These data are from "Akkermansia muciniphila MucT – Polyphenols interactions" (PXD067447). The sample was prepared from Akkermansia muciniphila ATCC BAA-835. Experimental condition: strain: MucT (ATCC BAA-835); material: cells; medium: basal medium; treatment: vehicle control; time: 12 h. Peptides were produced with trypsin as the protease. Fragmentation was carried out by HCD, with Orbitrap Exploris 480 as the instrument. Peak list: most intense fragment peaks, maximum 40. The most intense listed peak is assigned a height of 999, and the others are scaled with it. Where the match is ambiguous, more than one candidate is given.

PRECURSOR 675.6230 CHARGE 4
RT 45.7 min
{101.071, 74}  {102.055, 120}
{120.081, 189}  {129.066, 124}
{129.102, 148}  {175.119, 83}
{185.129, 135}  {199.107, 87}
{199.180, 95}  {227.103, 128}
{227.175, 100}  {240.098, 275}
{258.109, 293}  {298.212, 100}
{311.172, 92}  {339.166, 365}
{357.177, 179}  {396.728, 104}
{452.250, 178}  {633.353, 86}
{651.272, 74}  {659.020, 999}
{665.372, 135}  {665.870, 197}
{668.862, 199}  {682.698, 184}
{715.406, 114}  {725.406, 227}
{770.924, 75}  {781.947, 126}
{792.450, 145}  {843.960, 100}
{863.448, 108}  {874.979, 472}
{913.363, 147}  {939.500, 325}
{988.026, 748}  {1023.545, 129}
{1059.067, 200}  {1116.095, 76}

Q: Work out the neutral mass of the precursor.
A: 2698.463 Da, i.e. (m/z − 1.00728) × 4.

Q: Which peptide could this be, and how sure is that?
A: EQVLLAAPEGELLAVMKDGTVGFRR (near certain, 99%)

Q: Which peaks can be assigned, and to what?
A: 659.020 (y18 3+), 988.026 (y18 2+), 874.979 (y16 2+), 339.166 (b3-H2O), 939.500 (y17 2+), 258.109 (b2), 240.098 (b2-H2O), 1059.067 (y20 2+), 668.862 (y12 2+), 120.081 (imm F), 682.698 (y19 3+), 357.177 (b3), 452.250 (b4-H2O), 792.450 (y7), 185.129 (int LA), 1023.545 (y19 2+), 227.103 (int PE), 781.947 (y14 2+), 102.055 (a1), 396.728 (y7 2+), 227.175 (int LL), 298.212 (int LLA), 199.180 (int LL-CO), 199.107 (int PE-CO), 175.119 (y1), 101.071 (imm Q)

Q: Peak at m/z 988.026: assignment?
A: That peak, m/z 988.026, is y18 2+: the last 18 residues (PEGELLAVMKDGTVGFRR), charge 2+.

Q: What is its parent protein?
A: Beta-hexosaminidase Amuc_2136 (Amuc_2136, B2UPR7), residues 641 to 665.

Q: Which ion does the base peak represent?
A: You are looking at y18 3+ at m/z 659.020, which corresponds to the last 18 residues (PEGELLAVMKDGTVGFRR), charge 3+.

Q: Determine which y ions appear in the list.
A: y1, y7, y12, y14, y16, y17, y18, y19 and y20.